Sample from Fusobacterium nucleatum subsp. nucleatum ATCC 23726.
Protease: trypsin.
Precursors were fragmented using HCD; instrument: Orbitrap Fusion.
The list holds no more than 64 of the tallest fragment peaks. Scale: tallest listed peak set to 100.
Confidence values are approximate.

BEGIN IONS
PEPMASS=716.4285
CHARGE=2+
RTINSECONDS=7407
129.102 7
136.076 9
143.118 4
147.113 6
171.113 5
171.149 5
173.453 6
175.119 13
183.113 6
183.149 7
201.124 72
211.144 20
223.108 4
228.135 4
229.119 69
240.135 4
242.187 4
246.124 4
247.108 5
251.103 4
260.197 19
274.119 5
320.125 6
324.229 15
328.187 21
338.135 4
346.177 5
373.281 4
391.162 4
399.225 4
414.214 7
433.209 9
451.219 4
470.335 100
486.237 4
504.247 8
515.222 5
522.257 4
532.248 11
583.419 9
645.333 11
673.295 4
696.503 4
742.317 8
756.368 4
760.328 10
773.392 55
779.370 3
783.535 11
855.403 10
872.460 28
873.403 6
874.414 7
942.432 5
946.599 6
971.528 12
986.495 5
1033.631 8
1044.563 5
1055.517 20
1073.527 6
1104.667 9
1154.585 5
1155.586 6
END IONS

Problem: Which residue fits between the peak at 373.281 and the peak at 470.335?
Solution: Difference 97.054, in line with proline (P) (residue mass 97.053).

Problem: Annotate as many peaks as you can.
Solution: 147.113 [y(1) +K]; 260.197 [y(2) +L]; 373.281 [y(3) +L]; 470.335 [y(4) +P]; 583.419 [y(5) +I]; 696.503 [y(6) +L]; 783.535 [y(7) +S]; 946.599 [y(8) +Y]; 1033.631 [y(9) +S]; 1104.667 [y(10) +A]; 229.119 [b(2) +DL]; 328.187 [b(3) +V]; 399.225 [b(4) +A]; 129.102 [y(1)-H2O]; 242.187 [y(2)-H2O]; 201.124 [a(2)]; 143.118 [internal-VA-CO]; 171.113 [internal-VA]; 183.149 [internal-IP-CO]; 211.144 [internal-IP]; 223.108 [internal-SY-CO]; 251.103 [internal-SY]; 320.125 [internal-SYS-H2O]; 324.229 [internal-LIP]; 338.135 [internal-SYS]; 451.219 [internal-SYSL]; 136.076 [imm. Y]

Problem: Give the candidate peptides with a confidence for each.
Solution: DLVASYSLIPLLK (confidence 0.99)
Looks chimeric with: LYHGSDSLLSVVVGAINNER (3+, m/z 715.04): 175.119 [y(1)]; 414.214 [b(3)]; 532.248 [y(4)]; 645.333 [y(5)]; 673.295 [b(6)]; 760.328 [b(7)]; 773.392 [y(7)]; 872.460 [y(8)]; 971.528 [y(9)]; 986.495 [b(9)]; 1073.527 [b(10)]